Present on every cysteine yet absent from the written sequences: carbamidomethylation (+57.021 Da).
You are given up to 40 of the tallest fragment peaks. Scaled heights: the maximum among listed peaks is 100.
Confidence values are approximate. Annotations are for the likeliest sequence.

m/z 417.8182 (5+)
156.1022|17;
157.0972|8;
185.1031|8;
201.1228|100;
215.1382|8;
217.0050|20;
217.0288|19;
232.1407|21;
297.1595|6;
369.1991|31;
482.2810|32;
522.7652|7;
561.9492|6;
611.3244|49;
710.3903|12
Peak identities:
157.0972 int. GV
185.1031 y(3)^2
201.1228 a(2)
232.1407 y(2)
297.1595 y(5)-H2O^2
369.1991 y(3)
482.2810 y(4)
611.3244 y(5)
710.3903 y(6)
Peptide: DLGVEIKDKDDFVEIHGR
ID confidence: high, 90%
Modified residues: none
Molecular formula: C91H145N25O31
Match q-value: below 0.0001
Source protein: 3-phosphoshikimate 1-carboxyvinyltransferase (aroA, Q8DUV8)
Protein positions: 57-74
Organism: Streptococcus mutans
Precursor neutral mass: 2084.055 Da
Residues whose order the peaks leave open: D1-F12, G17-R18

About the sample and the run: Organism(s): Streptococcus mutans serotype C. Conditions of this sample: material: cytoplasmic membrane; medium: Terleckyj defined medium; genotype: sfp deletion. Cleaved with trypsin. MS used: Q Exactive HF.